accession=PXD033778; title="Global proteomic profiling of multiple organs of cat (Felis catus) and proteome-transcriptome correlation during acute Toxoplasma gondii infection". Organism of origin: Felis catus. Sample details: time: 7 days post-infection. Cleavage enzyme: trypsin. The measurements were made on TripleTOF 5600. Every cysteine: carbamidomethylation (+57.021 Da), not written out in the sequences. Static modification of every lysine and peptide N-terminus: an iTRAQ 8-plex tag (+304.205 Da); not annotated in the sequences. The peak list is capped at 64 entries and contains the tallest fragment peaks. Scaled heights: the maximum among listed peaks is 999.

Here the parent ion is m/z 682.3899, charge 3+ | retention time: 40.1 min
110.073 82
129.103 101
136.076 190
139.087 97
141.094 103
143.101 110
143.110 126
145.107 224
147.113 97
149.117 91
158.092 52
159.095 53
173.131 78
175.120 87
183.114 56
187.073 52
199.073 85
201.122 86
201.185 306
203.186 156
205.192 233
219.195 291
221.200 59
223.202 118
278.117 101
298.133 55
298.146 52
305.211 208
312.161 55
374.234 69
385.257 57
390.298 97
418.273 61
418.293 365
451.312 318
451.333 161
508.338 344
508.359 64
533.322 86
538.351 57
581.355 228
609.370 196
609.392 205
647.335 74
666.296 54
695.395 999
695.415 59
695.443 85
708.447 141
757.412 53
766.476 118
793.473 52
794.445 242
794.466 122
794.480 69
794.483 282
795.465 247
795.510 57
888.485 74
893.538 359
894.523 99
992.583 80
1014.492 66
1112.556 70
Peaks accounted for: 451.312 y1, 508.338 y2, 609.392 y3, 708.447 y4, 418.293 b1, 581.355 b2, 695.395 b3, 794.466 b4, 893.538 b5, 992.583 b6, 390.298 a1, 136.076 immonium Y, 305.211 cleaved tag
Suggested sequence: LYNVVVDTEVTGK (prob. 0.99)
Mods: only the fixed ones; Elemental formula: C78[13C]14H153N21[15N]2O28; Calculated monoisotopic mass: 2044.1666 Da; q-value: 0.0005; Organism: Felis catus